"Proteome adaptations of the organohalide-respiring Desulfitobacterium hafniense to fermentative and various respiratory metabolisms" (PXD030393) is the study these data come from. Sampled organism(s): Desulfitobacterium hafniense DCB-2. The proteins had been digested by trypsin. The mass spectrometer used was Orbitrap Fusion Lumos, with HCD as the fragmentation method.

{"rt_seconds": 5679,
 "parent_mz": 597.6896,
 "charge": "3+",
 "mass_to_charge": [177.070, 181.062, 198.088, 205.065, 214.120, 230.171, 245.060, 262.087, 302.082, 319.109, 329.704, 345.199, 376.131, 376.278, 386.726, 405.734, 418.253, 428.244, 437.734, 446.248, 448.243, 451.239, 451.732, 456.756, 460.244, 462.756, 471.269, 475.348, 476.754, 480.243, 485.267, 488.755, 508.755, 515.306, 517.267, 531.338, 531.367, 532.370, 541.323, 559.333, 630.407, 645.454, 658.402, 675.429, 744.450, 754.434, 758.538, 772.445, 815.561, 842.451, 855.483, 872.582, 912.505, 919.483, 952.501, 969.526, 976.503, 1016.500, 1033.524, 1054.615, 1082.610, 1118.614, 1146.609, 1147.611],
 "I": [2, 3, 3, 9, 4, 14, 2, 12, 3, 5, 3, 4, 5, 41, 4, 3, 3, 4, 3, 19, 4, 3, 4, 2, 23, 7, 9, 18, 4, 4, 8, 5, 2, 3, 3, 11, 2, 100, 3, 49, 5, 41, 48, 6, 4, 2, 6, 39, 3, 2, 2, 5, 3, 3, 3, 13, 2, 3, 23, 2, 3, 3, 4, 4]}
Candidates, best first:
1. [TMT6plex]-DTIVNM[Oxidation]GGLLGVK[TMT6plex], probability 99%
PTMs: a TMT 6/10/11-plex tag on the N-terminus, oxidation on M6 and a TMT 6/10/11-plex tag on K13; Calculated monoisotopic mass: 1790.0378 Da; Explained intensity: 81%; Bond coverage: 12 of 12; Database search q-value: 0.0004; From protein: Tryptophanase (tnaA, Q24Q61); Species: Desulfitobacterium hafniense
Peak labels:
* 532.370 = y3
* 559.333 = b3
* 658.402 = b4
* 645.454 = y4
* 376.278 = y1
* 772.445 = b5
* 1033.524 = b8
* 446.248 = b2
* 475.348 = y2
* 230.171 = cleaved tag
* 969.526 = b8-CH4SO
* 262.087 = NM[Oxidation] internal
* 531.338 = a3
* 205.065 = M[Oxidation]G internal
* 758.538 = y5
* 630.407 = a4
* 872.582 = y7
* 376.131 = NM[Oxidation]GG internal
* 319.109 = NM[Oxidation]G internal
* 1147.611 = b9 isotope
* 345.199 = b1
* 1146.609 = b9
* 214.120 = VN internal
* 744.450 = a5
* 418.253 = a2
* 541.323 = b3-H2O
* 815.561 = y6
* 912.505 = b7-CH4SO
* 1118.614 = a9
* 1016.500 = b8-NH3
* 919.483 = b6
* 1082.610 = b9-CH4SO
* 976.503 = b7
* 855.483 = b6-CH4SO
* 177.070 = M[Oxidation]G-CO internal
* 754.434 = b5-H2O